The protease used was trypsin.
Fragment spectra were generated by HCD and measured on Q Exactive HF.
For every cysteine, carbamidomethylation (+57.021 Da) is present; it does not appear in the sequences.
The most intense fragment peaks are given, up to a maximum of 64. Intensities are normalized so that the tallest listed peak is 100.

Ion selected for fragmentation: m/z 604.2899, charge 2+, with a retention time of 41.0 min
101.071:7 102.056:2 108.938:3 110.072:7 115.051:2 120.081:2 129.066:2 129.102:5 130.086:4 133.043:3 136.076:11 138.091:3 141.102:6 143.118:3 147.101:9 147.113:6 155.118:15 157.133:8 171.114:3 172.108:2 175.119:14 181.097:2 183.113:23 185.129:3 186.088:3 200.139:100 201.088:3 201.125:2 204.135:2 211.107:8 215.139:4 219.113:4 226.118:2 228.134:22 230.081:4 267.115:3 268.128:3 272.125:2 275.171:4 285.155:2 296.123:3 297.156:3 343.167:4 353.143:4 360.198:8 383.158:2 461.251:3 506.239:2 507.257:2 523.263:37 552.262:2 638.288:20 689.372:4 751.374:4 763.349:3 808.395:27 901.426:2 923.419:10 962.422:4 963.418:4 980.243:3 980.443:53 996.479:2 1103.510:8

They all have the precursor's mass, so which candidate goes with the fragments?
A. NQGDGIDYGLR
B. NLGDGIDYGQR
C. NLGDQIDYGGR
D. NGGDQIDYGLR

Candidate B, NLGDGIDYGQR. Count the b and y ions that match: 1 for A, 10 for B, 6 for C and 1 for D.

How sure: very strong
Peak labels: a2 (200.139), y9 (980.443), y4 (523.263), y7 (808.395), b2 (228.134), y5 (638.288), y1 (175.119), imm. Y (136.076), y8 (923.419), b2-NH3 (211.107), y3 (360.198), imm. Q (101.071), y9-NH3 (963.418), y6 (751.374), y9-H2O (962.422), b3-NH3 (268.128), internal LG-CO (143.118), internal LG (171.114), internal GQ (186.088), b3 (285.155), y4-NH3 (506.239), b4-NH3 (383.158)